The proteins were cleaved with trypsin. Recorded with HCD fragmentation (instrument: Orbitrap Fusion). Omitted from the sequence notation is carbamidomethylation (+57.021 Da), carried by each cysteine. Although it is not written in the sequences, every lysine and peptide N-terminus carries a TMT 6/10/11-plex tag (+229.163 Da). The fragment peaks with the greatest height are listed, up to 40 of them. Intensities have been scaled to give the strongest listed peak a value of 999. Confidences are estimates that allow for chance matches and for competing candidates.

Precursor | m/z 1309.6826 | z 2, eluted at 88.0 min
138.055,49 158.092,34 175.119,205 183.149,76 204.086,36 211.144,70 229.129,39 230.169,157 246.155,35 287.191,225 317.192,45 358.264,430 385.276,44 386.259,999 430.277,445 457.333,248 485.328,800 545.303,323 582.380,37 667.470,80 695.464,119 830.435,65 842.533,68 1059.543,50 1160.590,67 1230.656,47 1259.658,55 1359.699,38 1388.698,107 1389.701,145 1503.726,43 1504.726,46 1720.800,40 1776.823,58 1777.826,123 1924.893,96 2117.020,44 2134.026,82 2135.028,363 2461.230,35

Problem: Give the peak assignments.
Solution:
158.092 → y1-NH3
175.119 → y1
183.149 → int PL-CO
211.144 → int PL
229.129 → y2-NH3
230.169 → intact tag
246.155 → y2
287.191 → b1
317.192 → y3
358.264 → a2
386.259 → b2
430.277 → y4
457.333 → a3
485.328 → b3
545.303 → y5
582.380 → b4
667.470 → a5
695.464 → b5
830.435 → y8
842.533 → b6
1059.543 → y10
1160.590 → y11
1230.656 → b10
1259.658 → y12
1359.699 → b11
1388.698 → y13
1389.701 → y13 iso1
1503.726 → y14
1504.726 → y14 iso1
1776.823 → y17
1777.826 → y17 iso1
2134.026 → y20

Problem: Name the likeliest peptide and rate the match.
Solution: GVVPLFGSEDEVTTQGLDDLAAR
Reliability: near certain

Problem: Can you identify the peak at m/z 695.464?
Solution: The peak at m/z 695.464 belongs to b5, i.e. the first 5 residues (GVVPL), charge 1+.

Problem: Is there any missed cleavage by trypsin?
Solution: Missed sites: 0.

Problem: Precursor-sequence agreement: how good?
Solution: The m/z calculates to 1309.6792, so the error is +2.6 ppm.

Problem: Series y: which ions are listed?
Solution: y1, y2, y3, y4, y5, y8, y10, y11, y12, y13, y14, y17 and y20.